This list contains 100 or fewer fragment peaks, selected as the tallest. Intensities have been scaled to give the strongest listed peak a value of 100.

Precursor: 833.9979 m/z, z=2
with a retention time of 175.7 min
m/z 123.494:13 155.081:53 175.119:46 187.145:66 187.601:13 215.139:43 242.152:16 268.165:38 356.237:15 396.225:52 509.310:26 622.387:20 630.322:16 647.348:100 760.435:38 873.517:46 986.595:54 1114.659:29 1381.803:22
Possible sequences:
1) TLAPGLQLLIPFIDR (almost certain, 99%)
Mods: none; Monoisotopic mass: 1665.9818 Da; Cleavages seen: 8 of 14; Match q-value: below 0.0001; Protein match: Protein QmcA (PMI2170, B4F1N8); Organism: Proteus mirabilis; Neutral mass: 1665.981 Da; Stretches of unproven order: T1-L2, P4-L6, P11-D14
Annotation: 647.348 is y5, 187.145 is a2, 986.595 is y8, 155.081 is int(PG), 396.225 is int(PGLQ), 175.119 is y1, 873.517 is y7, 215.139 is b2, 268.165 is b3-H2O, 760.435 is y6, 1114.659 is y9, 509.310 is int(PGLQL), 1381.803 is y12, 622.387 is int(PGLQLL), 630.322 is y5-NH3

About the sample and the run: The study's record names Candida albicans and Proteus mirabilis HI4320. Experimental condition: strain: HI4320; medium: KBM cell culture medium; treatment: none (unconditioned medium); time: 5 h. The peptides result from digestion with trypsin. Acquisition was done on Q Exactive HF.